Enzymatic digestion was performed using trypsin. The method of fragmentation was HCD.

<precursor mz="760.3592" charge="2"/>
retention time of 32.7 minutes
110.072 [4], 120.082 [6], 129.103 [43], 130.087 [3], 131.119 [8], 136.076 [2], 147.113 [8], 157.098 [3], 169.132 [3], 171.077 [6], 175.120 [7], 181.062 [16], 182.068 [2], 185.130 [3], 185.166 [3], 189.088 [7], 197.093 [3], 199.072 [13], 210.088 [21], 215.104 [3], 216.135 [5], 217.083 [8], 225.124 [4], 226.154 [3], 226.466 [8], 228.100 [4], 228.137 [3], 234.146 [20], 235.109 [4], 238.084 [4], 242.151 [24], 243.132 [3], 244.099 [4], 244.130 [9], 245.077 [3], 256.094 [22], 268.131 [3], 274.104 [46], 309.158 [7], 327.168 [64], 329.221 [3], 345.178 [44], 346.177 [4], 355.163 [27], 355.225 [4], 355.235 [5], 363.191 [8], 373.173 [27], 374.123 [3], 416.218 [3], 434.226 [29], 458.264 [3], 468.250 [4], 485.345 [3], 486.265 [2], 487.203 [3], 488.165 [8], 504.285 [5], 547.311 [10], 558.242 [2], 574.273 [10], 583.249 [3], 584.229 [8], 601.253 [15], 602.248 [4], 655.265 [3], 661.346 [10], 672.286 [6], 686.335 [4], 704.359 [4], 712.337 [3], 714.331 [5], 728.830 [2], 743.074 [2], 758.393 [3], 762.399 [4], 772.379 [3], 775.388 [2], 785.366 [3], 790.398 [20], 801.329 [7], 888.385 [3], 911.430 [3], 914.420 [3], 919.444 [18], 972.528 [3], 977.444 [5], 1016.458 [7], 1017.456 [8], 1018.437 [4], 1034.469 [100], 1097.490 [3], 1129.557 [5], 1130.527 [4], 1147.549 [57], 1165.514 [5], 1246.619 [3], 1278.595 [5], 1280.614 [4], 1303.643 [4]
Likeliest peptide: ESGVIN(deam)EENIAESK
Chance of being right: 0.99
Modified residues: deamidation on N6
Elemental formula: C62H102N16O28
Precursor mass error: -0.7 ppm
Bonds covered: 12 of 13
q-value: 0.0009
Measured neutral mass: 1518.704 Da
Residues whose order the peaks leave open: E1-S2
Peak assignments: 129.10 is y1-H2O | 130.09 is y1-NH3 | 147.11 is y1 | 157.10 is GV internal | 185.13 is IA internal | 189.09 is a2 | 199.07 is b2-H2O | 216.14 is y2-H2O | 217.08 is b2 | 228.14 is NI internal | 234.15 is y2 | 244.13 is SGV internal | 245.08 is N(deam)E internal | 256.09 is b3-H2O | 274.10 is b3 | 345.18 is y3-H2O | 355.16 is b4-H2O | 363.19 is y3 | 373.17 is b4 | 374.12 is N(deam)EE internal | 416.22 is y4-H2O | 434.23 is y4 | 468.25 is b5-H2O | 487.20 is IN(deam)EE internal | 488.17 is N(deam)EEN internal | 547.31 is y5 | 574.27 is y10^2 | 661.35 is y6 | 772.38 is y7-H2O | 790.40 is y7 | 919.44 is y8 | 1016.46 is y9-H2O | 1017.46 is y9-H2O iso1 | 1034.47 is y9 | 1130.53 is y10-NH3 | 1147.55 is y10 | 1246.62 is y11 | 1303.64 is y12